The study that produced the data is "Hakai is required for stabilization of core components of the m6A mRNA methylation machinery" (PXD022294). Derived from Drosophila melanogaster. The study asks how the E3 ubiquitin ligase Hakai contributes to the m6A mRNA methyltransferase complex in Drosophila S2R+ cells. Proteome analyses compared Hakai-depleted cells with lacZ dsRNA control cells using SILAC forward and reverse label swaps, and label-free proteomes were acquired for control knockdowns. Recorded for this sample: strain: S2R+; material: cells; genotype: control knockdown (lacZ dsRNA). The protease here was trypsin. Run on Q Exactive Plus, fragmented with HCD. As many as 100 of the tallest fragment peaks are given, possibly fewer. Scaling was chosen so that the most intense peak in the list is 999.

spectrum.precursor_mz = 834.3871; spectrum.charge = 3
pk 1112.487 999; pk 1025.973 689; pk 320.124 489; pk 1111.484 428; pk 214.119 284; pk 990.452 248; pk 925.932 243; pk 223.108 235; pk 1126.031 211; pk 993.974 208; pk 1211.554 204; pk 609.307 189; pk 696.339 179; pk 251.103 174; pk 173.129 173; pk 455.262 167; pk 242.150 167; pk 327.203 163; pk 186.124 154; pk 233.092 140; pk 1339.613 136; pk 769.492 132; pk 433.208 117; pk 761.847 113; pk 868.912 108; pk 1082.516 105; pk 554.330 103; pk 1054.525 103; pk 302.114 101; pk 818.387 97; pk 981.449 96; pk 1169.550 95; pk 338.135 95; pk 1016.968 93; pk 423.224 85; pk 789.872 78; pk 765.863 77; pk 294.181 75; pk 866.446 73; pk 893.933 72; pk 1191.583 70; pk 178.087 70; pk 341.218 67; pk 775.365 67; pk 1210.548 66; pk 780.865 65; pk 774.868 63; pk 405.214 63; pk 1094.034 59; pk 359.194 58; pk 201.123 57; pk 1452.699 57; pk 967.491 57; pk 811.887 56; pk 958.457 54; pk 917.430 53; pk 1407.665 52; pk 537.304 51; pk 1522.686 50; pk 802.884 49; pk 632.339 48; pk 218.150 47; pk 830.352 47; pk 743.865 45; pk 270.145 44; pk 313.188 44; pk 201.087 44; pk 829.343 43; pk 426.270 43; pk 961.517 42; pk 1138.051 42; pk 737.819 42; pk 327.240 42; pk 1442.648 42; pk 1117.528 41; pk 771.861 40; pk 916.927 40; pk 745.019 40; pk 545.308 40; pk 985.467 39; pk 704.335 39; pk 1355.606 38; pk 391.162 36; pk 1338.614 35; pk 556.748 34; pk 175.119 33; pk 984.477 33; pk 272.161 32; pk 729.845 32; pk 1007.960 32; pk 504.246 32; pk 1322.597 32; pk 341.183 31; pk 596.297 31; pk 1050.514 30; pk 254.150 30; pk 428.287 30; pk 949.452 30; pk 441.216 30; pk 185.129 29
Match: YSSIAENTLDTDHSTGISPAM(+15.99)FK - 99%
Formula: C107H165N27O40S | Mass error: -1.3 ppm | Bond coverage: 19 of 22 | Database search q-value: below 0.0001 | Measured neutral mass: 2500.139 Da
Fragment assignments:
294.181  y2
441.216  y3
609.307  y5
696.339  y6
405.214  y7^2
866.446  y8
967.491  y9
1054.525  y10
1191.583  y11
596.297  y11^2
1407.665  y13
704.335  y13^2
1522.686  y14
761.847  y14^2
818.387  y15^2
868.912  y16^2
925.932  y17^2
990.452  y18^2
1025.973  y19^2
1082.516  y20^2
1126.031  y21^2
1169.550  y22^2
251.103  b2
338.135  b3
545.308  y5-CH4SO
632.339  y6-CH4SO
729.845  y14-CH4SO^2
893.933  y17-CH4SO^2
916.927  y17-H2O^2
958.457  y18-CH4SO^2
981.449  y18-H2O^2
993.974  y19-CH4SO^2
1016.968  y19-H2O^2
1050.514  y20-CH4SO^2
1094.034  y21-CH4SO^2
1117.528  y21-NH3^2
233.092  b2-H2O
320.124  b3-H2O
433.208  b4-H2O
504.246  b5-H2O
223.108  a2
173.129  SI-CO internal
185.129  IA internal
201.087  AE internal
201.123  SI internal
254.150  SIA-H2O internal
272.161  SIA internal
359.194  SSIA internal
917.430  y17-H2O^2 isotope